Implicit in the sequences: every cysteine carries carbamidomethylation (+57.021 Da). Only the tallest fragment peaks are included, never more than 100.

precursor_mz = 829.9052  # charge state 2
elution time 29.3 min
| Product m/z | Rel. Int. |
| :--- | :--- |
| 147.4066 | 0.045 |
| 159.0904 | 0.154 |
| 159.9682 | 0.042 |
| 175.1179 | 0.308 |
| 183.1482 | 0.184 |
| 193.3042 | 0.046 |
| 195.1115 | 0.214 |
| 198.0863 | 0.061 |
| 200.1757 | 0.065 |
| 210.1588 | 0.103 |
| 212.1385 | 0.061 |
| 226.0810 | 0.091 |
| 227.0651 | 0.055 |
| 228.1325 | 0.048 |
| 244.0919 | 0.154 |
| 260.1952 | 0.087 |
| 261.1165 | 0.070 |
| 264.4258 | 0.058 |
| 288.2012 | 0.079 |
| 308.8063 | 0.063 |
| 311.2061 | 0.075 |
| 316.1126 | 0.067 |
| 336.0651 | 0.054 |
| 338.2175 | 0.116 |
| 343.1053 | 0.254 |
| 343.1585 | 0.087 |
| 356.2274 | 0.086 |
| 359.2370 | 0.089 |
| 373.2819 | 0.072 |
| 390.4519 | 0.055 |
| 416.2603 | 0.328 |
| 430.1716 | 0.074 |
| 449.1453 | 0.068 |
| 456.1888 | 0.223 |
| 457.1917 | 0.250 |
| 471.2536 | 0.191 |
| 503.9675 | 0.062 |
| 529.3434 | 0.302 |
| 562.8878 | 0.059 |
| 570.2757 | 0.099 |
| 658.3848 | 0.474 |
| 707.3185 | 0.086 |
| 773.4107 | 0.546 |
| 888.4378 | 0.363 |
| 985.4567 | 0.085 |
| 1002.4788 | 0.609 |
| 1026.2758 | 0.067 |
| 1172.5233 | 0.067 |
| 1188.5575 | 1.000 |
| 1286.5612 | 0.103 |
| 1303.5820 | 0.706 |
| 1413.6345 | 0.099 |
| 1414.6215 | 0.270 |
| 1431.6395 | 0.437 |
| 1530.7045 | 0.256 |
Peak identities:
175.1179	y1 +R
288.2012	y2 +I
359.2370	y3 +A
416.2603	y4 +G
529.3434	y5 +I
658.3848	y6 +E
773.4107	y7 +D
888.4378	y8 +D
1002.4788	y9 +N
1188.5575	y10 +W
1303.5820	y11 +D
1431.6395	y12 +Q
1530.7045	y13 +V
356.2274	b3 +KVQ
471.2536	b4 +D
985.4567	y9-NH3
1286.5612	y11-NH3
1413.6345	y12-H2O
1414.6215	y12-NH3
707.3185	y12-H2O^2
210.1588	b2-H2O
338.2175	b3-H2O
200.1757	a2
228.1325	int VQ
244.0919	int QD
343.1585	int VQD
430.1716	int QDW
159.0904	imm W
Call: KVQDWNDDEIGAIR
Match confidence: 0.99
Calculated mass: 1657.8060 Da
Precursor mass error: -6.1 ppm
Matched intensity: 74%
Protein match: Small ribosomal subunit protein uS13 (rpsM, A5FN18)
Location: 44-57
Order not fixed by the main ion series: none

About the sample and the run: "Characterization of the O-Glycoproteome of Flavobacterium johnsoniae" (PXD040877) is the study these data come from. This sample is of Flavobacterium johnsoniae UW101 origin. Recorded for this sample: strain: UW101; material: soluble fraction; extract: SDS-PAGE gel bands, trypsin digest. Digestion enzyme: trypsin. The instrument was Orbitrap Fusion Lumos.